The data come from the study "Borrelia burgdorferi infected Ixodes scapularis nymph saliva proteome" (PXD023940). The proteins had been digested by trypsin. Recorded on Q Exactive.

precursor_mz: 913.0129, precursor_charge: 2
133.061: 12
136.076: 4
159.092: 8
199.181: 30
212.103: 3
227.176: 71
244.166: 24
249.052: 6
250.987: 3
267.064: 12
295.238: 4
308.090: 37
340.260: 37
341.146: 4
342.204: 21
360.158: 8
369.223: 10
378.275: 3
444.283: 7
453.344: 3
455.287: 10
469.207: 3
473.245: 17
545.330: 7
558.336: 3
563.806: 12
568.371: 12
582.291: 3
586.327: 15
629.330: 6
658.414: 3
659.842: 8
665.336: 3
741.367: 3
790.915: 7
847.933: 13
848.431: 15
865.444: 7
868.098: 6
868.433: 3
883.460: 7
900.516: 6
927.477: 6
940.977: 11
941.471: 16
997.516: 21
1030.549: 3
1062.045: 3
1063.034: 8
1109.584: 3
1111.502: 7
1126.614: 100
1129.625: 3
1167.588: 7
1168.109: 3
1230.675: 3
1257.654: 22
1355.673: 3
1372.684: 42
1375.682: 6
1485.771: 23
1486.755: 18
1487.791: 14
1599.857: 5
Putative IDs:
#1 LLILDMPENQLTSLPK [very strong]
Theoretical neutral mass: 1824.0067 Da
Share of listed intensity explained: 60%
Backbone bonds with an ion: 10 of 15
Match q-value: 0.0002
From protein: Secreted protein, putative (8052432, B7PLI8)
Species: Ixodes scapularis
Residues whose order the peaks leave open: P7-E8, N9-Q10, S13-L14, P15-K16
Assigned peaks: 244.166 y2+; 444.283 y4+; 545.330 y5+; 658.414 y6+; 900.516 y8+; 1126.614 y10+; 563.806 y10++; 1257.654 y11+; 629.330 y11++; 1372.684 y12+; 1485.771 y13+; 227.176 b2+; 340.260 b3+; 453.344 b4+; 568.371 b5+; 1109.584 y10-NH3+; 790.915 y14-H2O++; 199.181 a2+; 341.146 PEN internal; 342.204 ILD internal; 360.158 LDM internal; 455.287 LILD internal; 469.207 PENQ internal; 473.245 ILDM internal; 582.291 PENQL internal